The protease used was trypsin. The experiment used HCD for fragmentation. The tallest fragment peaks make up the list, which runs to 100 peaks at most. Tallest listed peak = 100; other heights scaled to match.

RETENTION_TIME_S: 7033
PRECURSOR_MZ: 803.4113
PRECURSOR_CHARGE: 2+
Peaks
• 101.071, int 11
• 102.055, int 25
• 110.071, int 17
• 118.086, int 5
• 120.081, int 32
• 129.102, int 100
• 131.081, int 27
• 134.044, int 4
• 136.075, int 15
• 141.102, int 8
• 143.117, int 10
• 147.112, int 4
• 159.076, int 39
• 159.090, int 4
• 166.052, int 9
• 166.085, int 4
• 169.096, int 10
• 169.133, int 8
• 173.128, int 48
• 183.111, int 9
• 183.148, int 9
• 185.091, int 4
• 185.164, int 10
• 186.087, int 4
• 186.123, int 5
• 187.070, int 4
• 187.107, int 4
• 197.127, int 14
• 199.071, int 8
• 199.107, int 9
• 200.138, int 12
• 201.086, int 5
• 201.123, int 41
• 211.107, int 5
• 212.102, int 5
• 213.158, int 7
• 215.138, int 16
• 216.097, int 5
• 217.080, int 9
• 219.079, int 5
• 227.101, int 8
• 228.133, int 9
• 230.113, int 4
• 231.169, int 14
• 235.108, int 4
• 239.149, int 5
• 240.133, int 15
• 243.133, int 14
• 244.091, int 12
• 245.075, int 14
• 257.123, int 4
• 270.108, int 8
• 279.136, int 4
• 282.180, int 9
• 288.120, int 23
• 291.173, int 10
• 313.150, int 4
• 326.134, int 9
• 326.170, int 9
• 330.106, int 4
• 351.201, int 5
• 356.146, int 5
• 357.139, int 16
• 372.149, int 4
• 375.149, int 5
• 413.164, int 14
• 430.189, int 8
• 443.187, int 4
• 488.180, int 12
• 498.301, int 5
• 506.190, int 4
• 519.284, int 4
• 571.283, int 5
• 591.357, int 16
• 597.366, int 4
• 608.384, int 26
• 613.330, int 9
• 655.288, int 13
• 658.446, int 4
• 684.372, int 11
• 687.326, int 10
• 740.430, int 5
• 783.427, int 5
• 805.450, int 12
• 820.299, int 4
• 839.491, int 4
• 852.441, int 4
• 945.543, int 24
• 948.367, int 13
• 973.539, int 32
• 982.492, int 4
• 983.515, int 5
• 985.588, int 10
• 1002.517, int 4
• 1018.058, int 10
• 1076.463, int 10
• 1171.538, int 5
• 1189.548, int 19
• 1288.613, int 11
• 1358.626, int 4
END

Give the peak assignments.
y1 +V at 118.086 | y2 +L at 231.169 | y6 at 658.446 | b2 +SA at 159.076 | b3 +E at 288.120 | b4 +S at 375.149 | b5 +M at 506.190 | b10 at 948.367 | b11 +K at 1076.463 | b12 +I at 1189.548 | b13 +V at 1288.613 | y2-H2O at 213.158 | b3-H2O at 270.108 | b4-H2O at 357.139 | b5-H2O at 488.180 | b12-H2O at 1171.538 | b14-NH3 at 1358.626 | a2 at 131.081 | immonium Q at 101.071 | immonium E at 102.055

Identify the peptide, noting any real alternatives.
SAESMADGAQKIVSLV 0.99